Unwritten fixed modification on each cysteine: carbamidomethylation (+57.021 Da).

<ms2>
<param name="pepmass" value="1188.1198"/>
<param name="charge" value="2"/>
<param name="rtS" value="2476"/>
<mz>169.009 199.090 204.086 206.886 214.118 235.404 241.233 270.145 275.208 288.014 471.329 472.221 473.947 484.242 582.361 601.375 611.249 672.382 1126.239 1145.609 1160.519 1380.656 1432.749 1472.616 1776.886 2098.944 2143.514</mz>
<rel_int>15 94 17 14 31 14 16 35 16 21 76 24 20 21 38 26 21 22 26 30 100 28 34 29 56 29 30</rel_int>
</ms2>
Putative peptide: ISSVNVNQTSSLTTEVDEPVKK
Chance of being right: 60%
Peak annotations: 270.145 b_3-H2O, 275.208 y_2, 471.329 y_4, 484.242 b_5-NH3, 582.361 y_5-H2O, 1145.609 y_10, 1432.749 b_14

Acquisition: The sample analysed here came from Schistosoma mansoni. Conditions of this sample: material: esophageal fragment; time: adult, 45 days after mouse infection. Proteins were proteolysed with trypsin.